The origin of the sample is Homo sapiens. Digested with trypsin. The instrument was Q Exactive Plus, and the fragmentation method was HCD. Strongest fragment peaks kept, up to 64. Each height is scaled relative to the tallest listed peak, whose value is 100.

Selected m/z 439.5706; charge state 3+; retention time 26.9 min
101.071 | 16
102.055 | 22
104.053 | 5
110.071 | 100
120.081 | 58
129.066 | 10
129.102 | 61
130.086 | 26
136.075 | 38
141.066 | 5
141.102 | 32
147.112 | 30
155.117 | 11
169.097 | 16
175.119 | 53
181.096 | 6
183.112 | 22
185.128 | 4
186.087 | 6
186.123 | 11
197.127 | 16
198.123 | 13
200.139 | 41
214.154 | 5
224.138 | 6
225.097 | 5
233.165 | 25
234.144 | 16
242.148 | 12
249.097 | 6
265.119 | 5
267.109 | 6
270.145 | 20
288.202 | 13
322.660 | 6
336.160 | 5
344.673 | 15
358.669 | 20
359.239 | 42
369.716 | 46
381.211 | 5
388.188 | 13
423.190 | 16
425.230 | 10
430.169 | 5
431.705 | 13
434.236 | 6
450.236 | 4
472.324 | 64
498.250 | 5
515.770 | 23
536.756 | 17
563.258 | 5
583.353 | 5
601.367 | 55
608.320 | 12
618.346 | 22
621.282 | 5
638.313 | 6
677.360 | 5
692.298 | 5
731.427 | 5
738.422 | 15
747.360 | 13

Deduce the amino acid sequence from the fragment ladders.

Charge 3+ and m/z 439.5706 put the neutral mass of the precursor at 1315.690 Da.

Here is the y series, read from the C-terminus and starting from water plus a proton (19.018):
y1 175.119: +156.101 = R
y2 288.202: +113.083 = L/I
y3 359.239: +71.037 = A
y4 472.324: +113.085 = L/I
y5 601.367: +129.043 = E
y6 738.422: +137.055 = H
Between the last y ion and the whole peptide (MH+): 578.28 = residues left unassigned

Sequence with mass gaps: <gap 578.28>HELALR. Each L may be isoleucine.

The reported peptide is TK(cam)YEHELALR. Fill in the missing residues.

578.28: TK(cam)YE, 578.270 by calculation
Its calculated mass is 1315.688 Da, and the precursor gives 1315.690.

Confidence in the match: good, 90%
Peak labels:
110.071: imm(H)
472.324: y4
601.367: y5
175.119: y1
369.716: y6++
359.239: y3
136.075: imm(Y)
515.770: y8++
102.055: imm(E)
270.145: b2-NH3
358.669: b5++
423.190: b6++
738.422: y6
288.202: y2
608.320: y9++
425.230: y7-H2O++
267.109: int(EH)
434.236: y7++
249.097: int(EH-H2O)
430.169: int(YEH)
583.353: y5-H2O
450.236: b3
185.128: int(LA)